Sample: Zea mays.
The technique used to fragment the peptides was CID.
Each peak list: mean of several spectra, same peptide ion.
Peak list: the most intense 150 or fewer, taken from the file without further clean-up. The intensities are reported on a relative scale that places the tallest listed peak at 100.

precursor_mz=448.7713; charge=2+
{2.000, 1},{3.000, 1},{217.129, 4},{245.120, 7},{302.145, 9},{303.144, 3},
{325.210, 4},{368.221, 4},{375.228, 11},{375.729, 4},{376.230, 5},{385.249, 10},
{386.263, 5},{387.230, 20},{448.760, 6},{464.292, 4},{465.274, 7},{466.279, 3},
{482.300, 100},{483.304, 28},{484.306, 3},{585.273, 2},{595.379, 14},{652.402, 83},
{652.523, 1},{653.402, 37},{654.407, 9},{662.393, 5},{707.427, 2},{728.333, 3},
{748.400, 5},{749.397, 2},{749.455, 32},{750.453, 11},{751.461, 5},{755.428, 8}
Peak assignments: 217.129: a2; 302.145: b3; 303.144: b3 isotope; 368.221: y3-NH3; 375.228: y7^2+; 375.729: y7^2+ isotope; 385.249: y3; 448.760: parent^2+; 464.292: y4-H2O; 465.274: y4-NH3; 466.279: y4-NH3 isotope; 482.300: y4; 483.304: y4 isotope; 484.306: y4 2nd isotope; 595.379: y5; 652.402: y6; 653.402: y6 isotope; 654.407: y6 2nd isotope; 749.455: y7; 750.453: y7 isotope; 751.461: y7 2nd isotope
Best hit: FPGLPPLR 0.99
PTMs: none; Calculated mass: 895.5280 Da; Share of listed intensity explained: 85%; Bond coverage: 5 of 7